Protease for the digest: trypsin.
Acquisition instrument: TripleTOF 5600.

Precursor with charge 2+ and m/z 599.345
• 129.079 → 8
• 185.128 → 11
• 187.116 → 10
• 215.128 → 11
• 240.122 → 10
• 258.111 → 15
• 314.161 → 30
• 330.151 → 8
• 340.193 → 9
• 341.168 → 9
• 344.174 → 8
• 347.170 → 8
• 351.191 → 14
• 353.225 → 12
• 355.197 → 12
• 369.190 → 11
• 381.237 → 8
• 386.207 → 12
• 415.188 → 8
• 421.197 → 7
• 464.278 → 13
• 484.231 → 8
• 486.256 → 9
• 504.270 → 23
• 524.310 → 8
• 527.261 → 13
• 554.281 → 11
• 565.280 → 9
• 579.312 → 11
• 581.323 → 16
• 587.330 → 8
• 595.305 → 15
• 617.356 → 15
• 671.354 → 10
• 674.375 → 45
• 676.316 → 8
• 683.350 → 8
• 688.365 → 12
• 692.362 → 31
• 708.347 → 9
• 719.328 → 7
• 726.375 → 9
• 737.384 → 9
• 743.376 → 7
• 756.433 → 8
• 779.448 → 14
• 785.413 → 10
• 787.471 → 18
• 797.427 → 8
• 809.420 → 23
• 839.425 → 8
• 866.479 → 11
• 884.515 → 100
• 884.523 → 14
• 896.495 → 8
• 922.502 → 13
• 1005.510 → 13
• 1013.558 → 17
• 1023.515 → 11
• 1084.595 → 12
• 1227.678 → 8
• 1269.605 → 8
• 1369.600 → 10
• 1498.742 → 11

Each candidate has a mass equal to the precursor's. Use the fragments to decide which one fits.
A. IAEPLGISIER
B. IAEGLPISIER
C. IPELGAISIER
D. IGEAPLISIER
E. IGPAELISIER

IAEPLGISIER, choice A.

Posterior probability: 0.99
Explained peaks: 674.375 = y6, 504.270 = y4, 787.471 = y7, 1013.558 = y9, 581.323 = b6, 617.356 = y5, 884.523 = y8, 1084.595 = y10, 185.128 = b2, 524.310 = b5